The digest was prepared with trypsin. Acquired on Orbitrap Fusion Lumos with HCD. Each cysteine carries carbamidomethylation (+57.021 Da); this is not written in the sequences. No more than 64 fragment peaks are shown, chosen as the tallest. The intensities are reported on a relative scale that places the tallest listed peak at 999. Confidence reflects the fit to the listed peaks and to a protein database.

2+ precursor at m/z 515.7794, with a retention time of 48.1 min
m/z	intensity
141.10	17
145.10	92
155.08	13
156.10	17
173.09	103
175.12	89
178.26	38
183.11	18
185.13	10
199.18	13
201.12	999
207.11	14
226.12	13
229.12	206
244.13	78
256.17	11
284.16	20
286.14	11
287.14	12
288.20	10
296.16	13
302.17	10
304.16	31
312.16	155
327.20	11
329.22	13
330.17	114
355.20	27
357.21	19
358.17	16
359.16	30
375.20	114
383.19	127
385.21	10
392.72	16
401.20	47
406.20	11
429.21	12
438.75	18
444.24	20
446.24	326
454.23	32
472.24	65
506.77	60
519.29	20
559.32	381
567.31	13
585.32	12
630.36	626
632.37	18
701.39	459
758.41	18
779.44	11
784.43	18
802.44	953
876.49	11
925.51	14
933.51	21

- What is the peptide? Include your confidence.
  DITAALAAER
Confidence: confident, 99%
Other possibilities: n/a

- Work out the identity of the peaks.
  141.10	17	n/a
145.10	92	internal-TA-28
155.08	13	internal-TA-18
156.10	17	n/a
173.09	103	internal-TA
175.12	89	y1
178.26	38	n/a
183.11	18	n/a
185.13	10	internal-AL
199.18	13	n/a
201.12	999	a2
207.11	14	n/a
226.12	13	internal-TAA-18
229.12	206	b2
244.13	78	internal-TAA
256.17	11	internal-AAL
284.16	20	n/a
286.14	11	n/a
287.14	12	y2-17
288.20	10	n/a
296.16	13	n/a
302.17	10	a3
304.16	31	y2
312.16	155	b3-18
327.20	11	internal-AALA
329.22	13	n/a
330.17	114	b3
355.20	27	n/a
357.21	19	internal-ITAA
358.17	16	y3-17
359.16	30	n/a
375.20	114	y3
383.19	127	b4-18
385.21	10	internal-LAAE
392.72	16	y8-18^2
401.20	47	b4
406.20	11	n/a
429.21	12	y4-17
438.75	18	n/a
444.24	20	a5
446.24	326	y4
454.23	32	b5-18
472.24	65	b5
506.77	60	p-18^2
519.29	20	n/a
559.32	381	y5
567.31	13	b6-18
585.32	12	b6
630.36	626	y6
632.37	18	n/a
701.39	459	y7
758.41	18	n/a
779.44	11	n/a
784.43	18	y8-18
802.44	953	y8
876.49	11	n/a
925.51	14	n/a
933.51	21	n/a

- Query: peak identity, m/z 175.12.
  m/z 175.12 is assigned as y1, that is, the last residue (R), charge 1+.

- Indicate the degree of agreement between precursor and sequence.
  The calculated m/z comes out at 515.7800, for an error of -1.2 ppm.

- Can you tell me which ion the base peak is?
  mz=201.12; ion=a2; description=the first 2 residues (DI), charge 1+, minus CO